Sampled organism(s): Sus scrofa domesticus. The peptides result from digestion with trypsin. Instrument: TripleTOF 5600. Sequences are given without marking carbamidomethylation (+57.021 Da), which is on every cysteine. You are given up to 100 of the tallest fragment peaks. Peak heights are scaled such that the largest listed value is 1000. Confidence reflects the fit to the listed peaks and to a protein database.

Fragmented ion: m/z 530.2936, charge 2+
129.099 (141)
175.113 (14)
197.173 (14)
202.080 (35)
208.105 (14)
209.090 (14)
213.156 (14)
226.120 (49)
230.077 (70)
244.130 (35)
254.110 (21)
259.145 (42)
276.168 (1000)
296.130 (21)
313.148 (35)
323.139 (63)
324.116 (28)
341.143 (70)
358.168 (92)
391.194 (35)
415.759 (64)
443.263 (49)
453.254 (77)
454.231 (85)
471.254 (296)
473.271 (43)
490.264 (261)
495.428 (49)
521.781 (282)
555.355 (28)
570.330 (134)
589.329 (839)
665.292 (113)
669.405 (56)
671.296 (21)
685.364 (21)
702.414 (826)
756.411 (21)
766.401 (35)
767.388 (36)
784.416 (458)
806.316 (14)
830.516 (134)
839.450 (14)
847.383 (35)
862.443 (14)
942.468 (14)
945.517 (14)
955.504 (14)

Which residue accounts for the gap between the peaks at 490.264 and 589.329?
The separation is 99.065, consistent with valine (V) at residue mass 99.068.

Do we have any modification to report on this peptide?
No modification to report.

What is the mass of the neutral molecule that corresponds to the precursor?
Neutral mass: 1058.573 Da; formula: (m/z − 1.00728) × 2.

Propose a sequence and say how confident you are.
NDKLVVDTR
ID confidence: 99%

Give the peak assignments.
276.168 [y2], 589.329 [y5], 702.414 [y6], 784.416 [b7], 471.254 [b4], 521.781 [p-NH3 2+], 490.264 [y4], 830.516 [y7], 570.330 [b5], 358.168 [b3], 454.231 [b4-NH3], 453.254 [b4-H2O], 230.077 [b2], 341.143 [b3-NH3], 415.759 [y7 2+], 669.405 [b6], 443.263 [a4], 473.271 [y8 2+], 259.145 [y2-NH3], 767.388 [b7-NH3], 202.080 [a2], 244.130 [DK internal], 391.194 [y3], 766.401 [b7-H2O]

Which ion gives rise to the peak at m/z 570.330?
That peak, m/z 570.330, is b5: the first 5 residues (NDKLV), charge 1+.

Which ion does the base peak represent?
What appears at m/z 276.168 is y2, namely the last 2 residues (TR), charge 1+.

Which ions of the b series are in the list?
b2, b3, b4, b5, b6 and b7.